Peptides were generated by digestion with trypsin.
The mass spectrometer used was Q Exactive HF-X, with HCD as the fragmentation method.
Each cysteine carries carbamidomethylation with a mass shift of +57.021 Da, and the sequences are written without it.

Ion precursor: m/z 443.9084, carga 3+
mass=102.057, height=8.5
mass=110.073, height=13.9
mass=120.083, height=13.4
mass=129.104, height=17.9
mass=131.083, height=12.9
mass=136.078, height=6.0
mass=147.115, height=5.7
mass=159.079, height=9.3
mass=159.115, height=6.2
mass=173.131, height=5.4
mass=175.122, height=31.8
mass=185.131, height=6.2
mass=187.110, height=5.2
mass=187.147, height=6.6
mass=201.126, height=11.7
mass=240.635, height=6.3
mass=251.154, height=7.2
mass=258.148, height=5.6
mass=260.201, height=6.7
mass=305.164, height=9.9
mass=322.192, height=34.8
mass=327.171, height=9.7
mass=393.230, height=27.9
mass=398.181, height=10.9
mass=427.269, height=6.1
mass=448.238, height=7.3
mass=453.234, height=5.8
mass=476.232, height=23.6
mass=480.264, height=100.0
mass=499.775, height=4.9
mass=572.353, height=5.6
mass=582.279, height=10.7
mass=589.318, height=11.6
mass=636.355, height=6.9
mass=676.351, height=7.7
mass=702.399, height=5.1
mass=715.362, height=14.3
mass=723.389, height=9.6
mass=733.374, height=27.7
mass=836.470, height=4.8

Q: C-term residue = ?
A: Arginine, written R.

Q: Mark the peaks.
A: 175.12 -> y1, 322.19 -> y2, 393.23 -> y3, 480.26 -> y4, 240.64 -> y4++, 636.36 -> y6, 723.39 -> y7, 836.47 -> y8, 305.16 -> y2-NH3, 476.23 -> b4-H2O, 589.32 -> b5-H2O, 676.35 -> b6-H2O, 733.37 -> b7-H2O, 102.06 -> a1, 131.08 -> int SA-CO, 159.08 -> int SA, 159.12 -> int VS-CO, 173.13 -> int LS-CO, 187.11 -> int VS, 201.13 -> int LS, 251.15 -> int IH, 258.15 -> int LSG, 110.07 -> imm. H, 120.08 -> imm. F

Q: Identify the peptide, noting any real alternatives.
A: ENIHLSGVSAFR
Probability correct: 0.99

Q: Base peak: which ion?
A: The peak at m/z 480.264 comes from y4, that is, the last 4 residues (SAFR), charge 1+.

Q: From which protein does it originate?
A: D-alanyl-D-alanine carboxypeptidase lipoprotein (ldcB, A0A2X0QBS9, Brochothrix thermosphacta), residues 126 to 137 (other genes whose proteins hold it: 1).

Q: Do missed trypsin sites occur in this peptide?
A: The peptide contains none.

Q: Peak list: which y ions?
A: y1, y2, y3, y4, y6, y7 and y8.